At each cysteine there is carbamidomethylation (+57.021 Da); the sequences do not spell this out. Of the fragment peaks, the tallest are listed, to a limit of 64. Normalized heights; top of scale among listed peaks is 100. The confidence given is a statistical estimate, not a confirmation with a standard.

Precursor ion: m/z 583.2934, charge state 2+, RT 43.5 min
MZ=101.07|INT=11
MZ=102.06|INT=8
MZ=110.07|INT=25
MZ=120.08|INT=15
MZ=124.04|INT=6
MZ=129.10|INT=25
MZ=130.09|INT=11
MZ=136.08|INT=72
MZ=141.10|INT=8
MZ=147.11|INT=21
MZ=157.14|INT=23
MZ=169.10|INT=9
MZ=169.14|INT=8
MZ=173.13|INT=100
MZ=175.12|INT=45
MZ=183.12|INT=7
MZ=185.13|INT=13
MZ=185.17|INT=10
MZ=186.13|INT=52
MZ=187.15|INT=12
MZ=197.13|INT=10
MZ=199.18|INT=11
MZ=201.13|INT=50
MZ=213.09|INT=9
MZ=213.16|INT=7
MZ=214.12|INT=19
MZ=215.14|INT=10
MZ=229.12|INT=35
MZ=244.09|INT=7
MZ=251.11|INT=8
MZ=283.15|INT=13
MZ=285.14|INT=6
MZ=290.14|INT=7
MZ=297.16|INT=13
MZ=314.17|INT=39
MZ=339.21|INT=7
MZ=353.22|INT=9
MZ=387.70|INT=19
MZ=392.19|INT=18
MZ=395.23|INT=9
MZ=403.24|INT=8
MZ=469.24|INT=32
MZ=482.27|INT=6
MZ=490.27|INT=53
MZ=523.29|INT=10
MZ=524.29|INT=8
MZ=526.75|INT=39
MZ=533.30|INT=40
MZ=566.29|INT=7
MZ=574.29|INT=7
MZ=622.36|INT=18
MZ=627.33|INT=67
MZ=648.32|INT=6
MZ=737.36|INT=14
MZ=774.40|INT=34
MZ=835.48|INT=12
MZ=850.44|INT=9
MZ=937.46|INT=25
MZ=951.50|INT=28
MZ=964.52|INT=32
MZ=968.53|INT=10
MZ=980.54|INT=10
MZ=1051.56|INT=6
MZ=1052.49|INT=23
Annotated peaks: y1 (175.12); y3 (403.24); y4 (490.27); y5 (627.33); y5++ (314.17); y6 (774.40); y6++ (387.70); y7 (937.46); y7++ (469.24); y8 (1052.49); y8++ (526.75); b2 (229.12); b3 (392.19); a2 (201.13); precursor-H2O++ (574.29); int(FH) (285.14); immonium H (110.07); immonium F (120.08); immonium Y (136.08)
Best candidate: IDYFHSLDR
Confidence: very high
Not ruled out: none found
Modifications: none | Theoretical neutral mass: 1164.5564 Da | Mass error: +13.6 ppm | Share of listed intensity explained: 47% | Cleavages seen: 7 of 8 | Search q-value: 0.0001 | Protein match: Pyridoxal phosphate homeostasis protein (RAK27_15930, A0AAW9K5Z9) | Species: Carnobacterium maltaromaticum | Observed mass: 1164.572 Da

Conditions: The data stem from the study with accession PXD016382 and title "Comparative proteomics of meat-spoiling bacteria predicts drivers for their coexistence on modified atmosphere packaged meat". The sample: material: bacterial cells; medium: meat simulation medium; time: exponential growth phase. Digestion of the proteins employed trypsin. The mass spectrometer used was Q Exactive HF-X, with HCD as the fragmentation method.